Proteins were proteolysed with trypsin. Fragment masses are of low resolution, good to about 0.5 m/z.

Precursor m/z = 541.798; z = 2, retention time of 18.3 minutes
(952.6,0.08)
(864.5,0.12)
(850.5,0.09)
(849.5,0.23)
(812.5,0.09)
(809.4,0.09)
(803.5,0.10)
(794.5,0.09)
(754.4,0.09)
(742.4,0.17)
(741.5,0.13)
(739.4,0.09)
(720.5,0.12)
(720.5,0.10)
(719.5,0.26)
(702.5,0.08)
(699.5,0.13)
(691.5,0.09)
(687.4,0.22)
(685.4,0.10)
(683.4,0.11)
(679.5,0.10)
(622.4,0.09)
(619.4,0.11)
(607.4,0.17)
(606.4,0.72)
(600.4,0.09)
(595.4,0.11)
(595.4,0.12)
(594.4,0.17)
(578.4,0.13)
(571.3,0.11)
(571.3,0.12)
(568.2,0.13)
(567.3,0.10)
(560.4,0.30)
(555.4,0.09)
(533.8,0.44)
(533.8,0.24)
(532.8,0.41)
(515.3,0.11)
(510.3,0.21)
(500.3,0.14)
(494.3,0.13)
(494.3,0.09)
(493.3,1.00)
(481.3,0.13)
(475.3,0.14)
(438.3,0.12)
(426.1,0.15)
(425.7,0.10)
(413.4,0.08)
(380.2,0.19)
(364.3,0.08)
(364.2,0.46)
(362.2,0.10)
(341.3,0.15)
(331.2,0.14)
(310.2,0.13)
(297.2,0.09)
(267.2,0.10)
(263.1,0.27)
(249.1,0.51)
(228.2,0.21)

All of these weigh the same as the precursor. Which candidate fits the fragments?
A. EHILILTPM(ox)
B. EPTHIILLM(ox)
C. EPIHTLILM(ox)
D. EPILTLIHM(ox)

A - EHILILTPM(ox).

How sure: 99%
Fragment ions: b2-H2O (249.1), y2 (263.1), b2 (267.2), b3-H2O (362.2), y3 (364.2), b3 (380.2), b4-H2O (475.3), b4 (493.3), b4 isotope (494.3), precursor-H2O++ (532.8), b5 (606.4), b5 isotope (607.4), y6-H2O (685.4), b6-NH3 (702.5), b6 (719.5), b6 isotope (720.5)